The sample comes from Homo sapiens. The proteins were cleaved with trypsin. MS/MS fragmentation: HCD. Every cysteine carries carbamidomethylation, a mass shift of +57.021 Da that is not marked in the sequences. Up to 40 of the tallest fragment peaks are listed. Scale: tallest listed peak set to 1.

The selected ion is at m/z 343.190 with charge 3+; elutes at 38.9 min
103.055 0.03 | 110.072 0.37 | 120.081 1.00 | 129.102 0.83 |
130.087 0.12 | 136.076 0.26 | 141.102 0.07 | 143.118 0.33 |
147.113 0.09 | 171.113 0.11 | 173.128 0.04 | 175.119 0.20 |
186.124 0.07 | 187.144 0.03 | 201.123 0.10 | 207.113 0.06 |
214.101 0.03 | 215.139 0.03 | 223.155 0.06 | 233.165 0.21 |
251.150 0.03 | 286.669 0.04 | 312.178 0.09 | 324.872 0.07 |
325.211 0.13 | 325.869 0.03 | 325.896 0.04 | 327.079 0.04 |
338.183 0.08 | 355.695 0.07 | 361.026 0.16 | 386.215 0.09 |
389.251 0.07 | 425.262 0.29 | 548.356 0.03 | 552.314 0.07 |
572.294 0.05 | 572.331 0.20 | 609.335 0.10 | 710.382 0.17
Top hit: FGITGYGKGK
Assignment confidence: confident, 99%
Modifications: none | Molecular formula: C48H74N12O13 | Calculated mass: 1026.5498 Da | Bond coverage: 5 of 9 | Order taken from the database: F1-I3, G7-G9
Peaks accounted for:
147.113	y1
389.251	y4
552.314	y5
609.335	y6
710.382	y7
355.695	y7++
129.102	y1-H2O
130.087	y1-NH3
186.124	y2-H2O
120.081	immonium F
136.076	immonium Y